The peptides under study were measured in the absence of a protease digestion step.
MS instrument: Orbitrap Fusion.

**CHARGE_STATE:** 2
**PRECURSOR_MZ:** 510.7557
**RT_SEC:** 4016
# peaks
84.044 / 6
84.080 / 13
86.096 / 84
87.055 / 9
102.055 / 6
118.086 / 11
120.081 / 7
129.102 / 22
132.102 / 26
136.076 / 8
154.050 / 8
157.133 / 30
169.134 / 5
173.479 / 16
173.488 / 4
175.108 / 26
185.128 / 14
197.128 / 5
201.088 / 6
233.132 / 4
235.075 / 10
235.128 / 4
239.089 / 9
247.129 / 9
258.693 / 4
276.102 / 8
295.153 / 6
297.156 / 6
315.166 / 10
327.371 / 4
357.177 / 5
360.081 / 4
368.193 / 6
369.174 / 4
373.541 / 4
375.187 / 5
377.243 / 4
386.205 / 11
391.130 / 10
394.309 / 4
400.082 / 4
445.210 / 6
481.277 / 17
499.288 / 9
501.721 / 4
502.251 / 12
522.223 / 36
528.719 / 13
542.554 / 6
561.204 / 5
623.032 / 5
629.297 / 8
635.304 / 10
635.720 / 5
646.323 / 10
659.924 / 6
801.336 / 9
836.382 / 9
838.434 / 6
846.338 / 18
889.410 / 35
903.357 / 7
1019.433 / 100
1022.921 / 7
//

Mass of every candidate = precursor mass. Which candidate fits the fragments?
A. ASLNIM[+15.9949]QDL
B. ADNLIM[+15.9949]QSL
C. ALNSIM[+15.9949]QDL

The answer is C. Matching the b and y ions to the spectrum gives 9 for A, 2 for B and 11 for C.

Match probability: 0.99
Interpreted peaks: 84.044 -> imm Q-NH3, 86.096 -> imm L/I, 87.055 -> imm N, 132.102 -> y1, 157.133 -> a2, 185.128 -> b2, 247.129 -> y2, 276.102 -> internal M[+15.9949]Q, 297.156 -> internal LNS-H2O, 315.166 -> internal LNS, 357.177 -> y3-H2O, 368.193 -> b4-H2O, 369.174 -> b4-NH3, 375.187 -> y3, 386.205 -> b4, 391.130 -> internal M[+15.9949]QD, 481.277 -> b5-H2O, 499.288 -> b5, 522.223 -> y4, 629.297 -> b6-NH3, 635.304 -> y5, 646.323 -> b6, 836.382 -> y7, 889.410 -> b8